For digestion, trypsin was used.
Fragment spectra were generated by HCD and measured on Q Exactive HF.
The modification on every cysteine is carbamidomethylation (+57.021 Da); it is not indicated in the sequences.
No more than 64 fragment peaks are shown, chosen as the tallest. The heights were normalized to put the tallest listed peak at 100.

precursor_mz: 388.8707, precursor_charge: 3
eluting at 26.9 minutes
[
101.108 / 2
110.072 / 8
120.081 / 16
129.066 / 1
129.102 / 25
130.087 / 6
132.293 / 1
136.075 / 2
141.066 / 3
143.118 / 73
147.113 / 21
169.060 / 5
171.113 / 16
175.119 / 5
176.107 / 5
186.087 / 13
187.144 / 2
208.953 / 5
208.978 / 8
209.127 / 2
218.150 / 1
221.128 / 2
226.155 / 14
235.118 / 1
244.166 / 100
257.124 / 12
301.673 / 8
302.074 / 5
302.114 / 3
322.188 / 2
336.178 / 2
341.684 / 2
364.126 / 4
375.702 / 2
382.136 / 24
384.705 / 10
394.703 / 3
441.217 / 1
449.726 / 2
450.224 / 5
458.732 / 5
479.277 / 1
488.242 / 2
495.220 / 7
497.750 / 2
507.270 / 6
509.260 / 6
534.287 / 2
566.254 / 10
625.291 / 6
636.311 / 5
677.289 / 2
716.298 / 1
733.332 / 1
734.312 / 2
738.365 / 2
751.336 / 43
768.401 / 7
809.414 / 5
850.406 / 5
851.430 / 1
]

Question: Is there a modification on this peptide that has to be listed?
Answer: No, none.

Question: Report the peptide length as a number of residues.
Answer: It contains 11 residues.

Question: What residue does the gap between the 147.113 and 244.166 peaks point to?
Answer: The peaks are 97.053 apart, matching proline (P) with residue mass 97.053.

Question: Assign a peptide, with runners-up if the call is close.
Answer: AVGQALHEDPK 0.99

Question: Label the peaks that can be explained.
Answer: 101.108 is Imm-K; 110.072 is Imm-H; 129.102 is y1-H2O; 130.087 is y1-NH3; 143.118 is a2; 147.113 is y1; 171.113 is b2; 186.087 is internal GQ; 226.155 is y2-H2O; 244.166 is y2; 257.124 is internal GQA; 322.188 is internal ALH; 364.126 is internal HED-H2O; 382.136 is internal HED; 394.703 is b8-H2O++; 495.220 is internal LHED; 497.750 is y9++; 625.291 is y5; 809.414 is y7

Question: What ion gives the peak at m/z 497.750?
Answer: Ion: y9++. m/z: 497.750. Corresponds to the last 9 residues (GQALHEDPK), charge 2+.

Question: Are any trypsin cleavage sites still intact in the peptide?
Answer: None were missed.

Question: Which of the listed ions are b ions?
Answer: b2.